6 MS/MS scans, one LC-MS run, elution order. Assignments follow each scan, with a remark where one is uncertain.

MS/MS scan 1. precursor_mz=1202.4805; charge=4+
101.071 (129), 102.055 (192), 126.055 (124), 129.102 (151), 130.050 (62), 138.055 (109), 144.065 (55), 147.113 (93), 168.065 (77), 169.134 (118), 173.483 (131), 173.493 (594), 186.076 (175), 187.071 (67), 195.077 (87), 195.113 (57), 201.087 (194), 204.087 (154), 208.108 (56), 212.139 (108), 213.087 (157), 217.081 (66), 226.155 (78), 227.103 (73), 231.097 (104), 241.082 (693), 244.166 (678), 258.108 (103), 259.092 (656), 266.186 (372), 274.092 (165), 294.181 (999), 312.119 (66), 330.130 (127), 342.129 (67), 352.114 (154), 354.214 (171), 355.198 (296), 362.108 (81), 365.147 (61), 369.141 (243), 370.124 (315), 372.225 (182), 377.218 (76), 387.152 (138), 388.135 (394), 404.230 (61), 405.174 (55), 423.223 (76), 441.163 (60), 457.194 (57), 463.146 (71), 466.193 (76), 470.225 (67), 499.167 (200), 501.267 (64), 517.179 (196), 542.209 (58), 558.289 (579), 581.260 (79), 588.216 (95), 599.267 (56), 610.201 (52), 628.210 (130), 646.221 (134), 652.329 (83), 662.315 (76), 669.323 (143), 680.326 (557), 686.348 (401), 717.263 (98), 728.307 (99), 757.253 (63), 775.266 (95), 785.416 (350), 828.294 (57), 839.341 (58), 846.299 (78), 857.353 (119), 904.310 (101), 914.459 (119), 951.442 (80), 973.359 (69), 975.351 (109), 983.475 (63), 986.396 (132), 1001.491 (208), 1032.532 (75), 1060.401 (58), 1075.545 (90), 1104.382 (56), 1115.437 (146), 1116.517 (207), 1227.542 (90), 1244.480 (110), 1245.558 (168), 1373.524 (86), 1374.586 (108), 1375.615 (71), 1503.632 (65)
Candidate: EEEEEEDDDDDSKEPKSSAQLLEDWGM[Oxidation]EDIDHVFSEEDYR via the M+1 peak (0.35); else EEEEEEDDDDDSKEPKSSAQ[Deamidated]LLEDWGM[Oxidation]EDIDHVFSEEDYR (0.20)
Peaks accounted for, taking the likeliest candidate: 101.071 is Imm-Q; 102.055 is a1; 231.097 is a2; 241.082 is b2-H2O; 259.092 is b2; 355.198 is int. KEP; 370.124 is b3-H2O; 388.135 is b3; 499.167 is b4-H2O; 517.179 is b4; 628.210 is b5-H2O; 646.221 is b5; 757.253 is b6-H2O; 775.266 is b6

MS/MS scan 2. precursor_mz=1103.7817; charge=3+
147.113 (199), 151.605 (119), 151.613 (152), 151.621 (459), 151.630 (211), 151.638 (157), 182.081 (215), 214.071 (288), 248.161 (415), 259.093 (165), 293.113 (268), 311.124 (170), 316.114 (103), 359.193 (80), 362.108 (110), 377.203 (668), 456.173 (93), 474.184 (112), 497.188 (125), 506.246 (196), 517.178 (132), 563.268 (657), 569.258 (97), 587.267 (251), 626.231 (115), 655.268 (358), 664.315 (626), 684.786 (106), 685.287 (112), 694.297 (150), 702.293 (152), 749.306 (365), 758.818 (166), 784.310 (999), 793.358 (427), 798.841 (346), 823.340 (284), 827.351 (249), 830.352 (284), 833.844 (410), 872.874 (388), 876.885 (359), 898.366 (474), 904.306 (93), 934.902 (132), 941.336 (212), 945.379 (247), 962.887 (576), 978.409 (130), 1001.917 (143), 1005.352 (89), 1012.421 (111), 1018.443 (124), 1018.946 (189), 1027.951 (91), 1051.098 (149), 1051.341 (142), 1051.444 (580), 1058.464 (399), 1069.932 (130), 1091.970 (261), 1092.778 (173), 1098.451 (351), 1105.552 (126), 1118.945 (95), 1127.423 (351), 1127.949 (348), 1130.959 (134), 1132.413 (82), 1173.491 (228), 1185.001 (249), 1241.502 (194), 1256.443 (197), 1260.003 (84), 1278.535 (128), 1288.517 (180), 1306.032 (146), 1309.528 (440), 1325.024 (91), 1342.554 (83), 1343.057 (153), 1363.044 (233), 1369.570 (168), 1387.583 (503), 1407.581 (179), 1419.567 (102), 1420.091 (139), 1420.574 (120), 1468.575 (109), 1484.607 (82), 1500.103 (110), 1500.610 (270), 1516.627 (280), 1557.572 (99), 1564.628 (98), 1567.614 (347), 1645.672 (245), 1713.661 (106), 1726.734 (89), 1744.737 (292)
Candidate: no reliable match

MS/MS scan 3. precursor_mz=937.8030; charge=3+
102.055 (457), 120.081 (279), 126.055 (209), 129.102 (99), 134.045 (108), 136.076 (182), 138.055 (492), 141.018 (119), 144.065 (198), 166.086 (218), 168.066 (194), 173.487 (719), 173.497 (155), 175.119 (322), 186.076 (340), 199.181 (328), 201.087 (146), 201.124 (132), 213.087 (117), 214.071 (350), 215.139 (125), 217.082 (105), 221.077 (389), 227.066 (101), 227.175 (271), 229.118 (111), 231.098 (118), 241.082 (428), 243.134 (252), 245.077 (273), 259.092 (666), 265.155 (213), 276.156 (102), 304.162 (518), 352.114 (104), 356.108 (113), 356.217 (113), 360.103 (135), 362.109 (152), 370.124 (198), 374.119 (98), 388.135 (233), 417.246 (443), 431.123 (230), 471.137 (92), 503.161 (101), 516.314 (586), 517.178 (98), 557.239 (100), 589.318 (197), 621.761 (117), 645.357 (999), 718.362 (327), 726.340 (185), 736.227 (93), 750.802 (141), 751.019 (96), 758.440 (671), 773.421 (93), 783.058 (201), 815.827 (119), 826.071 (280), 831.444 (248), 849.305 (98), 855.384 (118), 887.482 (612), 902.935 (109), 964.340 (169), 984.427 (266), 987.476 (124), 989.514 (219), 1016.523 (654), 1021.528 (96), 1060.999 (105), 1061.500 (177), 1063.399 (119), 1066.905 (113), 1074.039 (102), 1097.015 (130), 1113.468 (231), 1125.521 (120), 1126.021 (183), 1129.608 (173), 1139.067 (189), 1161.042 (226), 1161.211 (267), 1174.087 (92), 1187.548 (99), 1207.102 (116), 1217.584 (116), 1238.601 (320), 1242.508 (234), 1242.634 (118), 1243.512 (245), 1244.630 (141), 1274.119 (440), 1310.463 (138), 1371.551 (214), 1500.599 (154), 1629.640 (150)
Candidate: ILEM[Oxidation]GITGPEGHALSRPEELEAEAVF (0.90)
Mass error: +2.7 ppm
Peaks accounted for: 102.055 is Imm-E; 120.081 is Imm-F; 166.086 is y1; 199.181 is a2; 227.175 is b2; 265.155 is y2; 356.217 is b3; 718.362 is b14^2+; 1061.500 is y20-NH3^2+; 1074.039 is b20^2+; 1174.087 is b22^2+; 1238.601 is b23^2+; 1274.119 is b24^2+

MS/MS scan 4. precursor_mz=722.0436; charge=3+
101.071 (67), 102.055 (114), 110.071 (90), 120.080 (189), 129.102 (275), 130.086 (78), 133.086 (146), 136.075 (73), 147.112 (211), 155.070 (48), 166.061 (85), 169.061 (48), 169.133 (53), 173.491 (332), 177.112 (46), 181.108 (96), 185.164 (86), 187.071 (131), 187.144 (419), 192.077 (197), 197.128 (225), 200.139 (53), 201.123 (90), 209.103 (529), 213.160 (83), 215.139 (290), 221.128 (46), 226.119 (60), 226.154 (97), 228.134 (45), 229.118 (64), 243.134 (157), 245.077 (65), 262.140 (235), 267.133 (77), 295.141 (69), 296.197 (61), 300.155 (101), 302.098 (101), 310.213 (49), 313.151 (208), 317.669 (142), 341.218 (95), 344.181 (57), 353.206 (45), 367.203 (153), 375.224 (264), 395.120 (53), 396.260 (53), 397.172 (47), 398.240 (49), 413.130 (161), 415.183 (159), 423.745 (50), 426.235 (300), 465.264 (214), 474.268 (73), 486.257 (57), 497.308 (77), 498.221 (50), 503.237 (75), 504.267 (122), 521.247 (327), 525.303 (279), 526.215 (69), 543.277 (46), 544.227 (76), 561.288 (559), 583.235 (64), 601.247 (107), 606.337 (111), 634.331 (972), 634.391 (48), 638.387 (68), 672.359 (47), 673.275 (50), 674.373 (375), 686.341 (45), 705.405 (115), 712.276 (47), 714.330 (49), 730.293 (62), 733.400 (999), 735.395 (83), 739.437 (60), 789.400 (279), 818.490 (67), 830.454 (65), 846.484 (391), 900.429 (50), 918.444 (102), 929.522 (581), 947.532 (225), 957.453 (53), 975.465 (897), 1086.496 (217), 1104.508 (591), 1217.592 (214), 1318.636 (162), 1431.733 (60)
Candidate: AHPSQLVLTLEGEDLGELDK (0.99)
Mass error: +1.4 ppm
Peaks accounted for: 101.071 is Imm-Q; 102.055 is Imm-E; 110.071 is Imm-H; 129.102 is y1-H2O; 130.086 is y1-NH3; 147.112 is y1; 169.061 is int. EG-H2O; 181.108 is a2; 185.164 is int. LV-CO; 187.071 is int. EG; 187.144 is int. LT-CO; 197.128 is int. LT-H2O; 201.123 is int. DL-CO; 209.103 is b2; 213.160 is int. LV; 215.139 is int. LT; 229.118 is int. DL; 243.134 is int. LE; 245.077 is int. ED; 262.140 is y2; 295.141 is int. PSQ-H2O; 300.155 is int. LEG; 302.098 is int. GED; 313.151 is int. PSQ; 317.669 is b6^2+; 341.218 is int. QLV; 344.181 is int. TLE; 367.203 is b7^2+; 375.224 is y3; 415.183 is int. GEDL; 423.745 is b8^2+; 426.235 is int. PSQL; 465.264 is b9-H2O^2+; 474.268 is b9^2+; 486.257 is y4-H2O; 503.237 is b5-H2O; 504.267 is y4; 521.247 is b5; 525.303 is int. PSQLV; 543.277 is y5-H2O; 561.288 is y5; 606.337 is a6; 634.331 is b6; 638.387 is int. PSQLVL; 674.373 is y6; 705.405 is a7; 733.400 is b7; 789.400 is y7; 818.490 is a8; 846.484 is b8; 900.429 is y8-H2O; 918.444 is y8; 929.522 is b9-H2O; 947.532 is b9; 957.453 is y9-H2O; 975.465 is y9; 1086.496 is y10-H2O; 1104.508 is y10; 1217.592 is y11; 1318.636 is y12; 1431.733 is y13

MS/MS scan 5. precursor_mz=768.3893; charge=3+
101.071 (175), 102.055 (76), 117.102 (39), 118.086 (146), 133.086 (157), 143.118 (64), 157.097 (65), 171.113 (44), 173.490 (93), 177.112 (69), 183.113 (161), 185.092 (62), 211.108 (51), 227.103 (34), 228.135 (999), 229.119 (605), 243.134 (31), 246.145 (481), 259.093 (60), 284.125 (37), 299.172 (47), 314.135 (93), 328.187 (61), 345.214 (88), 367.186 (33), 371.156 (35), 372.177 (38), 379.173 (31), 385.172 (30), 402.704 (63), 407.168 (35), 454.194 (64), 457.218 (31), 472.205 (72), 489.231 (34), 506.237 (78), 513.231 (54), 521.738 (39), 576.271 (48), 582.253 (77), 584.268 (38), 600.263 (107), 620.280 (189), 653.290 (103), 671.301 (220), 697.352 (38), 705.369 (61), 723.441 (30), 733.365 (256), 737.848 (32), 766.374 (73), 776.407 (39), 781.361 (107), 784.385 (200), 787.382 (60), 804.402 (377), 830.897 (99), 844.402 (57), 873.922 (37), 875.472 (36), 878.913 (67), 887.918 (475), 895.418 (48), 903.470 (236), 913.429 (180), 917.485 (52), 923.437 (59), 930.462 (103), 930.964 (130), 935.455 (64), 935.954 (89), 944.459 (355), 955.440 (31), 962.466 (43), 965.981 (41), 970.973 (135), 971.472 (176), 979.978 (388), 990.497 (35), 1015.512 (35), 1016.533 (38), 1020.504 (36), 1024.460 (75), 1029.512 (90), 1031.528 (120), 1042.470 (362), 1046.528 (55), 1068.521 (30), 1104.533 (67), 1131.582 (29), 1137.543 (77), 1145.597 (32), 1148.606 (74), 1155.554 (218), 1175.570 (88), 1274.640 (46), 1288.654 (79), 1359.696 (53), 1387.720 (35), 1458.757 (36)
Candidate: SPEGTQALEELPGDHVNIAVQV (0.98)
Mass error: +0.9 ppm
Peaks accounted for: 101.071 is Imm-Q; 102.055 is Imm-E; 118.086 is y1; 143.118 is int. AV-CO; 157.097 is a2; 171.113 is int. AV; 185.092 is b2; 227.103 is int. PE; 228.135 is y2-H2O; 229.119 is y2-NH3; 243.134 is int. LE; 246.145 is y2; 259.093 is int. EE; 284.125 is int. PEG; 299.172 is int. NIA; 314.135 is b3; 328.187 is y3-NH3; 345.214 is y3; 371.156 is b4; 372.177 is int. LEE; 385.172 is int. PEGT; 407.168 is int. PGDH; 454.194 is b5-H2O; 472.205 is b5; 506.237 is int. PGDHV; 513.231 is int. PEGTQ; 582.253 is b6-H2O; 584.268 is int. PEGTQA; 600.263 is b6; 620.280 is int. PGDHVN; 653.290 is b7-H2O; 671.301 is b7; 766.374 is b8-H2O; 781.361 is b15^2+; 784.385 is b8; 830.897 is b16^2+; 878.913 is b17-H2O^2+; 887.918 is b17^2+; 895.418 is b9-H2O; 913.429 is b9; 935.455 is b18-H2O^2+; 935.954 is b18-NH3^2+; 944.459 is b18^2+; 970.973 is b19-H2O^2+; 971.472 is b19-NH3^2+; 979.978 is b19^2+; 1020.504 is b20-H2O^2+; 1024.460 is b10-H2O; 1029.512 is b20^2+; 1042.470 is b10; 1131.582 is y11-NH3; 1137.543 is b11-H2O; 1148.606 is y11; 1155.554 is b11

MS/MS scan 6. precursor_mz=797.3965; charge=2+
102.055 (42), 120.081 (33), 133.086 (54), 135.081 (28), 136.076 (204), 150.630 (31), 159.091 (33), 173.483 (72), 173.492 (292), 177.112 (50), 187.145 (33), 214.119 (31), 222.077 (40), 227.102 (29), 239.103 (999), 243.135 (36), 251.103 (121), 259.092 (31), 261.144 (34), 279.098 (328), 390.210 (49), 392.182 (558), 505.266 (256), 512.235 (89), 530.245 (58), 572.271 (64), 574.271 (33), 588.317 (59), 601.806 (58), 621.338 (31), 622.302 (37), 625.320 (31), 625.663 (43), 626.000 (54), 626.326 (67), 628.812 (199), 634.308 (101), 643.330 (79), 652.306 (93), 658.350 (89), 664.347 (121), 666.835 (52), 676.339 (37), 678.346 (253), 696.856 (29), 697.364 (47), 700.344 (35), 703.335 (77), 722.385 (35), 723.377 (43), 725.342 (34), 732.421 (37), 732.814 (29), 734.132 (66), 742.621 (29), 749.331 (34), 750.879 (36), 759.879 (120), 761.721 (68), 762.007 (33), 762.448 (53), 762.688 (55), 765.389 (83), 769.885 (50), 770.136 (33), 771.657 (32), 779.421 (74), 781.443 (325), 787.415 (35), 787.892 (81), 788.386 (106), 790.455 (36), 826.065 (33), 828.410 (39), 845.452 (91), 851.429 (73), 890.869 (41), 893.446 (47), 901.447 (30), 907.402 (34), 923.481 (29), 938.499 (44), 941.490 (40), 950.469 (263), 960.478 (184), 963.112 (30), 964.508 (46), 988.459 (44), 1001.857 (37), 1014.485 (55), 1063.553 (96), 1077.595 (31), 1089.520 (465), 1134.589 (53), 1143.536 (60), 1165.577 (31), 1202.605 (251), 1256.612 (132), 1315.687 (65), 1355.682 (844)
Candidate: DYLIEDGTVHLVYG (0.99)
Mass error: +3.9 ppm
Peaks accounted for: 102.055 is Imm-E; 136.076 is Imm-Y; 239.103 is y2; 243.135 is int. IE; 251.103 is a2; 279.098 is b2; 392.182 is b3; 505.266 is b4; 572.271 is b10^2+; 588.317 is y5; 601.806 is y11^2+; 628.812 is b11^2+; 634.308 is b5; 658.350 is y12^2+; 678.346 is b12^2+; 749.331 is b6; 750.879 is b13-H2O^2+; 759.879 is b13^2+; 788.386 is precursor-H2O^2+; 845.452 is y8; 907.402 is b8; 960.478 is y9; 988.459 is b9-H2O; 1089.520 is y10; 1143.536 is b10; 1202.605 is y11; 1256.612 is b11; 1315.687 is y12; 1355.682 is b12

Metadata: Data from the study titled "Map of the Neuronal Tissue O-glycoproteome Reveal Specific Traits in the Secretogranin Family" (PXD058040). Source species: Homo sapiens. The study maps GalNAc-type O-glycosylation and glycosaminoglycan (GAG) attachment sites on neuronal proteins. These runs analyse GAG-glycopeptides from the secretome of wild-type SH-SY5Y neuroblastoma cells, used to identify GAG attachment sites, for example on Chromogranin A. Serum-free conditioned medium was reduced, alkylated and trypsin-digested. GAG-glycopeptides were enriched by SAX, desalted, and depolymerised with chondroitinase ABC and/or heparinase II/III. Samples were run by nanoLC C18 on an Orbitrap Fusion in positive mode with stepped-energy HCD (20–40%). Experimental condition: strain: SH-SY5Y; material: conditioned culture medium (secretome); genotype: wild type; medium: serum-free RPMI. The enzyme used for digestion was trypsin. Measured on Orbitrap Fusion (HCD).